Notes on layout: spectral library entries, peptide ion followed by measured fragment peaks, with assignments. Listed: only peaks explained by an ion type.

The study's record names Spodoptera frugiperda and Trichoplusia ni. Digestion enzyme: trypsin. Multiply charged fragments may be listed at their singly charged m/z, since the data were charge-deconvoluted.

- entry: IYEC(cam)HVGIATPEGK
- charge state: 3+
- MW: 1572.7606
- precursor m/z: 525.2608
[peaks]
129.102 <11%> = y1-H2O, 130.086 <5%> = y1-NH3, 136.076 <32%> = imm. Y, 147.113 <10%> = y1, 199.107 <3%> = internal-TP, 204.134 <25%> = y2, 249.160 <34%> = a2, 277.153 <5%> = b2,
298.096 <3%> = internal-C(cam)H, 409.127 <3%> = internal-EC(cam)H-H2O, 412.219 <4%> = y4-H2O, 427.142 <10%> = internal-EC(cam)H, 430.232 <61%> = y4, 531.278 <11%> = y5, 590.205 <6%> = internal-YEC(cam)H, 602.319 <19%> = y6,
640.304 <16%> = y12-H2O++, 722.340 <4%> = y13-NH3++, 772.421 <62%> = y8, 859.375 <13%> = b7, 871.488 <13%> = y9, 1008.549 <17%> = y10, 1168.583 <20%> = y11, 1297.617 <26%> = y12,
1460.687 <100%> = y13
$$$$
Posterior probability: 99%

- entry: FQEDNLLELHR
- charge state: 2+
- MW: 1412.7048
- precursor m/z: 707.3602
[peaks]
120.081 <48%> = imm. F, 175.119 <17%> = y1, 227.176 <2%> = internal-LL, 240.098 <2%> = internal-QE-H2O, 248.138 <2%> = a2, 258.109 <5%> = internal-QE, 259.108 <9%> = b2-NH3, 276.134 <25%> = b2,
295.151 <2%> = y2-NH3, 312.178 <9%> = y2, 405.178 <5%> = b3, 408.239 <1%> = y3-NH3, 425.262 <15%> = y3, 520.209 <4%> = b4, 536.295 <2%> = y4-H2O, 554.305 <25%> = y4,
624.821 <7%> = y10-H2O++, 667.389 <34%> = y5, 780.475 <15%> = y6, 877.491 <2%> = y7-NH3, 894.517 <28%> = y7, 992.516 <2%> = y8-NH3, 1009.542 <38%> = y8, 1120.581 <5%> = y9-H2O,
1138.587 <100%> = y9, 1249.618 <22%> = y10-NH3, 1266.640 <2%> = y10
$$$$
Posterior probability: 99%

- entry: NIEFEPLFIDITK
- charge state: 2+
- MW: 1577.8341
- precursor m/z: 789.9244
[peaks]
120.081 <3%> = imm. F, 129.102 <3%> = y1-H2O, 147.113 <3%> = y1, 183.149 <7%> = internal-PL-CO, 200.139 <100%> = a2, 211.144 <9%> = internal-PL, 227.105 <3%> = internal-EP, 228.134 <46%> = b2,
243.135 <2%> = internal-IE, 248.160 <7%> = y2, 249.123 <7%> = internal-EF-CO, 277.118 <9%> = internal-EF, 357.177 <31%> = b3, 358.213 <11%> = internal-PLF, 361.246 <4%> = y3, 376.190 <3%> = internal-FID,
471.296 <3%> = internal-PLFI, 473.785 <3%> = y8++, 476.272 <21%> = y4, 504.245 <3%> = b4, 586.324 <31%> = internal-PLFID, 589.355 <10%> = y5, 699.411 <4%> = internal-PLFIDI, 736.429 <15%> = y6,
946.563 <86%> = y8, 1075.609 <20%> = y9, 1222.674 <30%> = y10, 1333.697 <3%> = y11-H2O, 1351.711 <40%> = y11
$$$$
Posterior probability: 99%

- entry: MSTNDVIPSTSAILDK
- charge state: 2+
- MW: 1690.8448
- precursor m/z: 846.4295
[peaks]
129.102 <2%> = y1-H2O, 147.113 <2%> = y1, 230.078 <2%> = internal-ND, 262.139 <2%> = y2, 302.115 <3%> = b3-H2O, 329.148 <2%> = internal-NDV, 331.126 <9%> = internal-TND, 375.227 <3%> = y3,
418.159 <7%> = internal-STND, 430.195 <3%> = internal-TNDV, 444.211 <9%> = internal-PSTSA, 488.312 <3%> = y4, 532.174 <2%> = b5-NH3, 549.192 <6%> = b5, 557.294 <15%> = internal-PSTSAI, 631.236 <2%> = b6-NH3,
648.266 <2%> = b6, 747.425 <2%> = y7, 931.510 <100%> = y9, 1044.593 <31%> = y10, 1143.659 <3%> = y11
$$$$
Posterior probability: 99%

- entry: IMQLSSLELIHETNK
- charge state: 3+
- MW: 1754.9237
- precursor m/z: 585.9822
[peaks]
129.102 <19%> = y1-H2O, 147.113 <16%> = y1, 201.123 <15%> = internal-LS, 217.137 <100%> = a2, 245.134 <15%> = b2, 260.107 <16%> = internal-MQ, 261.157 <16%> = y2, 362.202 <16%> = y3,
373.191 <22%> = b3, 491.252 <34%> = y4, 628.307 <69%> = y5, 741.397 <22%> = y6, 747.402 <49%> = y13-H2O++, 747.893 <55%> = y13-NH3++, 821.933 <15%> = y14++, 854.466 <25%> = y7,
983.515 <27%> = y8, 1270.668 <90%> = y11
$$$$
Posterior probability: 99%